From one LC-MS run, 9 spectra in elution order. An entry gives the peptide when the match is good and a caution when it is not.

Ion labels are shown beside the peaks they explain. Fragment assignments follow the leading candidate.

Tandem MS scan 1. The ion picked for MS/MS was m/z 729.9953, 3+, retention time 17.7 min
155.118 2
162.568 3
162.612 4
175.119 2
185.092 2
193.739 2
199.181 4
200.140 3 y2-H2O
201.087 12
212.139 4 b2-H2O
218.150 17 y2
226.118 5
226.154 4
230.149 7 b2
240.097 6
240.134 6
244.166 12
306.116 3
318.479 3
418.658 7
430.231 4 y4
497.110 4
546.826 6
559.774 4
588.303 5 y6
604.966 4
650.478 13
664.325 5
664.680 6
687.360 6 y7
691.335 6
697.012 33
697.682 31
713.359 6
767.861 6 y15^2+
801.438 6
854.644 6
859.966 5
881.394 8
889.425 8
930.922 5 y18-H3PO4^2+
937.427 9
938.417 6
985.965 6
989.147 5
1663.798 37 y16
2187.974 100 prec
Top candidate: TKS[+79.9663]QEGEDDTTTKVSAPDAK - 65%; else TKSQEGEDDTTT[+79.9663]KVSAPDAK - 10%; else TKSQEGEDDTT[+79.9663]TKVSAPDAK - 5%; else TKSQEGEDDT[+79.9663]TTKVSAPDAK - 5%

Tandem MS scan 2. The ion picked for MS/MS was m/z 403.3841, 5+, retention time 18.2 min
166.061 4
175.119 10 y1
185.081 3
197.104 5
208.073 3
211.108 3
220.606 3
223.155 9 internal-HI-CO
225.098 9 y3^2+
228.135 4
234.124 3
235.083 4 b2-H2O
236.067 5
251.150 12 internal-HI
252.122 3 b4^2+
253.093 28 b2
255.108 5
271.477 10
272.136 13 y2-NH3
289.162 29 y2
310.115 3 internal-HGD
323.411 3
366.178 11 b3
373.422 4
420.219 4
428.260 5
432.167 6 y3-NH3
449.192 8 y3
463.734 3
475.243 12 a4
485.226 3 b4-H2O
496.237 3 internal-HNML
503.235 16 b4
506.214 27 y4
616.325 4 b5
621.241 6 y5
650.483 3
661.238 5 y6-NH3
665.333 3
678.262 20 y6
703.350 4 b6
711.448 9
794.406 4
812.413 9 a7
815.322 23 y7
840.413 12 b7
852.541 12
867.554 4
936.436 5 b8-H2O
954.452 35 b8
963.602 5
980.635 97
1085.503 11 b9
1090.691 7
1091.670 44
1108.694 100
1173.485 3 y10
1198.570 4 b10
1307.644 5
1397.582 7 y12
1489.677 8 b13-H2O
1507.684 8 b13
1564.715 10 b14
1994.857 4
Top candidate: DHIHISHNMLHGDGC[+57.0215]NR - 99%

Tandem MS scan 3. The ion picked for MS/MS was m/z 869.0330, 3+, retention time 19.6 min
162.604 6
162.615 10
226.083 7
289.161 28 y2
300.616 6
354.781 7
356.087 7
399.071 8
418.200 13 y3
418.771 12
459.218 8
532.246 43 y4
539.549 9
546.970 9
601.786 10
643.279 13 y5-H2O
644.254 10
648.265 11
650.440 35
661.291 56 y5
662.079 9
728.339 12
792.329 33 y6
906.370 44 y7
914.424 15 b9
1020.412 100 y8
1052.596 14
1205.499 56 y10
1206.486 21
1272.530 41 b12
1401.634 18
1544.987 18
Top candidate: KANLGDEEGNEDQGQNNMENENR - 90%

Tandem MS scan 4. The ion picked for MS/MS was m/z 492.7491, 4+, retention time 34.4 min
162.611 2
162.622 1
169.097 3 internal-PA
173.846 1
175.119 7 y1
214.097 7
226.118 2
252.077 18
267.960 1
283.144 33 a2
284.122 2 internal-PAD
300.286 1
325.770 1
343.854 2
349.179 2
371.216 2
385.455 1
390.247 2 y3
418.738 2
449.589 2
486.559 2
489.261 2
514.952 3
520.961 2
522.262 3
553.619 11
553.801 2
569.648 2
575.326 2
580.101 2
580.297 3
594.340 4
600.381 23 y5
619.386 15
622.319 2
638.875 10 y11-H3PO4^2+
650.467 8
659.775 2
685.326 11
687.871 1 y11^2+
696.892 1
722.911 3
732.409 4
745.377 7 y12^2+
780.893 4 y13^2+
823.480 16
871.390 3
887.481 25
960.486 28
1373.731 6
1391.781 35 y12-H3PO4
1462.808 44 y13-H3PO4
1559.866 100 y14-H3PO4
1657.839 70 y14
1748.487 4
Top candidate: YFPADKERPPS[+79.9663]PLSKR - 90%

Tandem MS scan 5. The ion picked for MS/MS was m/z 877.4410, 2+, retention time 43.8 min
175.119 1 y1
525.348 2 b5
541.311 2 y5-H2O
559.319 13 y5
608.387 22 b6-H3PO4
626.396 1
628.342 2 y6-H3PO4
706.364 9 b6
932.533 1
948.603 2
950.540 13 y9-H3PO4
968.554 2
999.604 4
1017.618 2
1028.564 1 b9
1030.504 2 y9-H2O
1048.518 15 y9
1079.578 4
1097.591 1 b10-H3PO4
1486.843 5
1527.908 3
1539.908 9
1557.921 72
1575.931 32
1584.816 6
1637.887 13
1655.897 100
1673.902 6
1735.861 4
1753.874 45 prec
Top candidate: VAVVRT[+79.9663]PPKS[+79.9663]PSSLR - 80%

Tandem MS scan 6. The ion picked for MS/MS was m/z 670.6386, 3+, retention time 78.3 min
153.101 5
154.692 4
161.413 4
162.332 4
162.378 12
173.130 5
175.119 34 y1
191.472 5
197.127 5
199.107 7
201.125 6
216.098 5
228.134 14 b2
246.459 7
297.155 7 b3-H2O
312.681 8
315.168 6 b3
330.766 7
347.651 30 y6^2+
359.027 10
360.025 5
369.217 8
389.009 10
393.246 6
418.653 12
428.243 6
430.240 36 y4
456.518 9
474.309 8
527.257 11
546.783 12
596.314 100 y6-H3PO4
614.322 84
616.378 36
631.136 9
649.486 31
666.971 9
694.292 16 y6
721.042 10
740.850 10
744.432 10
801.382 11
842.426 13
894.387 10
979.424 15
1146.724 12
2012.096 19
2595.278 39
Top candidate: INSVSSQLSDGPMPS[+79.9663]PSAR - 85%

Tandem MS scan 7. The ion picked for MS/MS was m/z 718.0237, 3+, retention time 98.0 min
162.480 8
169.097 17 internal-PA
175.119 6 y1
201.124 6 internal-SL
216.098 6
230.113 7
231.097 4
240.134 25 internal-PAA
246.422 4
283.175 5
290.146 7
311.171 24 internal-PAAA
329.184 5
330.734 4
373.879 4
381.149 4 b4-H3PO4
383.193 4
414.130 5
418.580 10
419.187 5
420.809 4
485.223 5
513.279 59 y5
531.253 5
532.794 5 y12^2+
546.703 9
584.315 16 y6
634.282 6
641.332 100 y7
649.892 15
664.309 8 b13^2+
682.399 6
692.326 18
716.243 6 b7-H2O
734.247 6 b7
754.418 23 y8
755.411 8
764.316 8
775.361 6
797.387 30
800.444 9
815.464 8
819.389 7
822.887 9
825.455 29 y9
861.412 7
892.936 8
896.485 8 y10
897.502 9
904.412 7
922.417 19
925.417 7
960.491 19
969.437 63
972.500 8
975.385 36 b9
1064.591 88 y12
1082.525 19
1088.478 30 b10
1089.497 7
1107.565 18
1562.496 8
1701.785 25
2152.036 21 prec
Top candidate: S[+79.9663]HSSPASLQLPAAALGAPSPGR - 50%; else SHSS[+79.9663]PASLQLPAAALGAPSPGR - 35%; else SHS[+79.9663]SPASLQLPAAALGAPSPGR - 10%

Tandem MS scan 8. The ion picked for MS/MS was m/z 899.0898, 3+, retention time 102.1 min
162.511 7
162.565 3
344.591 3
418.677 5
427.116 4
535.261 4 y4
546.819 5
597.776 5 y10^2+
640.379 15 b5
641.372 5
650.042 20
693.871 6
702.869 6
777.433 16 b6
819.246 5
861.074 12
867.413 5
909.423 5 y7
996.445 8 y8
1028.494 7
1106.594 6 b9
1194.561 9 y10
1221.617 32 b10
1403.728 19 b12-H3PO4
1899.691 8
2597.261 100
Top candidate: RLQELHLTDDLS[+79.9663]PTSC[+57.0215]TIC[+57.0215]LSR - 90%

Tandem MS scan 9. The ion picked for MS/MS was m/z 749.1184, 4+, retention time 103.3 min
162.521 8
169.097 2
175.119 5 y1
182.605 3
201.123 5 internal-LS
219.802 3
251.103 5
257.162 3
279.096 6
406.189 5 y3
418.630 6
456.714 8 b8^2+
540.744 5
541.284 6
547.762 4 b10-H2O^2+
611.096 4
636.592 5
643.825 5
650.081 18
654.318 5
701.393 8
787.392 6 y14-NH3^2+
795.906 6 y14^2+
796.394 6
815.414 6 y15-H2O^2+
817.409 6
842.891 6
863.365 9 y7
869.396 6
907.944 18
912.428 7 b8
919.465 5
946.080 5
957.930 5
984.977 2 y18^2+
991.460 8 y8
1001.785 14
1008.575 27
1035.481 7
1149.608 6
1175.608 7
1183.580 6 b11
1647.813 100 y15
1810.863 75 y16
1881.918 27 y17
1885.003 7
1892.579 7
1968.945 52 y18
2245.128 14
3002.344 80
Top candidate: KHEALMSDLSAYGSSIQALKEQAEAC[+57.0215]R - 90%

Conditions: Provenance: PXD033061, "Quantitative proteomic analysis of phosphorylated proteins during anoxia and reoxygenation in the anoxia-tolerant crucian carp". The sample under study is from Carassius carassius. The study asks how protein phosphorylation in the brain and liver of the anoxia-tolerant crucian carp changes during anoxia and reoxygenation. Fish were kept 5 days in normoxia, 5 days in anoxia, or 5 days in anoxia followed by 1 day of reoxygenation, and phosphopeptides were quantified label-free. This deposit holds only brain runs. Brain tissue lysed, acetone-precipitated, reduced, alkylated and trypsin-digested; phosphopeptides enriched on TiO2; nano-LC C18 50 cm, 180 min gradient; Q Exactive data-dependent top-10 HCD, label-free quantitation. Conditions of this sample: material: brain; extract: phosphopeptides (TiO2 enrichment). Cleavage enzyme: trypsin. Tandem mass spectra were obtained on Q Exactive.